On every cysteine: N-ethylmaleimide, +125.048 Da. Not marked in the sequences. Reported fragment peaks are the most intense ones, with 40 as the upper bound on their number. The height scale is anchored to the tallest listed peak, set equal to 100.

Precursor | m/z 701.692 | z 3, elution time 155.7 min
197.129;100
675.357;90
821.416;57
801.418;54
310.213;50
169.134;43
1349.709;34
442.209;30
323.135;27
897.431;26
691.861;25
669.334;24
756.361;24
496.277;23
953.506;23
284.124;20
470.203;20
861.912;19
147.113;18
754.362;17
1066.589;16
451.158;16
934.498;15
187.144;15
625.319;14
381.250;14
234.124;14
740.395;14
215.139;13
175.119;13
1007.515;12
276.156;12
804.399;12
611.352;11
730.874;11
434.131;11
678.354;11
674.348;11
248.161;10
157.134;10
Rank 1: [Delta:H(2)C(2)]-LGLADEEPGELNVEHVVEK
Confidence in the match: 90%
Not ruled out: none
Modifications: an acetaldehyde adduct on the N-terminus; Calculated monoisotopic mass: 2102.0532 Da; Intensity explained: 58%; Cleavages seen: 12 of 18; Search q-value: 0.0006; Protein match: Girdin, isoform A (Girdin, Q9VZT7); Residues: 729-747; Taxon: Drosophila melanogaster; Observed mass: 2102.054 Da
Interpreted peaks: {"y1 +K": 147.113, "y2 +E": 276.156, "y5 +HVV": 611.352, "y6 +E": 740.395, "y8 +NV": 953.506, "y9 +L": 1066.589, "y12 +PGE": 1349.709, "y12 2+": 675.357, "y14 2+ +EE": 804.399, "y15 2+ +D": 861.912, "y16 2+ +A": 897.431, "b2 +[Delta:H(2)C(2)]-LG": 197.129, "b3 +L": 310.213, "b4 +A": 381.250, "b5 +D": 496.277, "b6 +E": 625.319, "b7 +E": 754.362, "y13-H2O 2+": 730.874, "a2": 169.134, "internal-EPG": 284.124}

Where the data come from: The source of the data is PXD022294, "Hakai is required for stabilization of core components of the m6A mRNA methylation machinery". Species of origin: Drosophila melanogaster. Sample details: strain: S2R+; material: cells; genotype: control knockdown (lacZ dsRNA). Proteins were cut into peptides with trypsin. Fragment spectra were generated by HCD and measured on Q Exactive Plus.